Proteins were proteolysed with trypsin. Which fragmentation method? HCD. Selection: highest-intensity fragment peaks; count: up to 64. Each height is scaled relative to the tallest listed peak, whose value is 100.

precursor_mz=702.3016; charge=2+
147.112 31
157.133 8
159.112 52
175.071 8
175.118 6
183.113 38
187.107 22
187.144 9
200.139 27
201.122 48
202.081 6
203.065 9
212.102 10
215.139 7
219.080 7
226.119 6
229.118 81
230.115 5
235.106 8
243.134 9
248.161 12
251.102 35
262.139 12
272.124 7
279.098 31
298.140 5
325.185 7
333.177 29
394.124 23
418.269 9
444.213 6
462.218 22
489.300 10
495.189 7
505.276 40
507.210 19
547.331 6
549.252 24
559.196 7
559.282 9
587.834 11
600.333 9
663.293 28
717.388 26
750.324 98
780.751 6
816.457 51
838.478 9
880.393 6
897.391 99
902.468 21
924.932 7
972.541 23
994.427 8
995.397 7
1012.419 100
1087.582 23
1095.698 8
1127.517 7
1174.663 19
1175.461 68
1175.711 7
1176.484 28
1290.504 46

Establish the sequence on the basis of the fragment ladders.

The 2+ precursor at m/z 702.3016 corresponds to a neutral mass of 1402.589 Da.

Reading the y ions from the C-terminus, with water plus a proton (19.018) as the start:
y1 147.112: +128.094 = K
y2 262.139: +115.027 = D
y3 333.177: +71.038 = A
y4 462.218: +129.041 = E
y5 549.252: +87.034 = S
y6 663.293: +114.041 = N
y7 750.324: +87.031 = S
y8 897.391: +147.067 = F
y9 1012.419: +115.028 = D
y11 1290.504: +278.085 = possibly D + Y, or M + M(+15.99)
How far from the last y ion to MH+? 113.09 = L/I

The b-ion series, read from the N-terminus, with a start of 1.007 (one proton):
b2 229.118: +228.111 = possibly D + L/I, or E + V, or M + P
b4 507.210: +278.092 = possibly D + Y, or F + M, or M + M(+15.99)

Across the two ladders, b 229.118 to the complement of y 1290.504: 115.02 = D
Across the two ladders, b 229.118 to the complement of y 1012.419: 163.07 = Y

The assignment is LDYDFSNSEADK, and calculation gives its mass as 1402.589 Da. These steps cannot tell L from I.

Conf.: 99%
Peak labels: 147.112 [y(1)]; 201.122 [a(2)]; 202.081 [int. SN]; 229.118 [b(2)]; 235.106 [int. FS]; 251.102 [int. DY-CO]; 262.139 [y(2)]; 279.098 [int. DY]; 333.177 [y(3)]; 394.124 [int. DYD]; 444.213 [y(4)-H2O]; 462.218 [y(4)]; 507.210 [b(4)]; 549.252 [y(5)]; 663.293 [y(6)]; 750.324 [y(7)]; 897.391 [y(8)]; 995.397 [y(9)-NH3]; 1012.419 [y(9)]; 1290.504 [y(11)]